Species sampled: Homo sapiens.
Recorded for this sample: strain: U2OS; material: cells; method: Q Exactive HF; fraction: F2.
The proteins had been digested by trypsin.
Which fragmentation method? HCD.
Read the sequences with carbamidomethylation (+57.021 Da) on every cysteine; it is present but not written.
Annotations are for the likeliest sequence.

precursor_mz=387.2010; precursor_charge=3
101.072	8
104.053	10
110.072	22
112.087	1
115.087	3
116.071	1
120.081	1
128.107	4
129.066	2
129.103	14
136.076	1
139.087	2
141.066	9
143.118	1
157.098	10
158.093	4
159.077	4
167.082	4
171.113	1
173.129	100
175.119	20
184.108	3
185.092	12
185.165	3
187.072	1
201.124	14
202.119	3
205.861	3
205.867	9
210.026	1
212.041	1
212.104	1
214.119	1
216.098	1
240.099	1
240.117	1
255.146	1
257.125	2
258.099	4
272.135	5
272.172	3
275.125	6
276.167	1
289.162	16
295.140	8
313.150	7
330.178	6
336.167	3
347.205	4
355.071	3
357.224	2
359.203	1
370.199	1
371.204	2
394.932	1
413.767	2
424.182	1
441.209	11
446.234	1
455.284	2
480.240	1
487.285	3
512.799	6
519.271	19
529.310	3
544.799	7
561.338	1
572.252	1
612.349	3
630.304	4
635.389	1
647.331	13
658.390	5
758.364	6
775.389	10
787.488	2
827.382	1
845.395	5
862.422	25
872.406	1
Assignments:
imm(Q): 101.072
imm(M): 104.053
imm(R-NH3): 112.087
int PS-CO: 157.098
y1-NH3: 158.093
int PS-H2O: 167.082
a2: 173.129
y1: 175.119
int PS: 185.092
b2: 201.124
int VN: 214.119
int SQ: 216.098
int QQ: 257.125
y2-NH3: 272.135
y2: 289.162
int PSQ-H2O: 295.140
int PSQ: 313.150
y3-NH3: 371.204
int PSQQ: 441.209
y8++: 480.240
y4: 519.271
int PSQQM: 572.252
y5-NH3: 630.304
y5: 647.331
y6-NH3: 758.364
y6: 775.389
y7-NH3: 845.395
y7: 862.422
Peptide: SLPSQQMVNR
Assignment confidence: 0.99
Modifications: none; Chemical formula: C47H82N16O16S; Monoisotopic mass: 1158.5815 Da; Precursor mass error: -0.3 ppm; Protein: Activity-dependent neuroprotector homeobox protein (ADNP, Q9H2P0); Neutral mass: 1158.581 Da; Residues the ladder does not order: S1-L2, M7-V8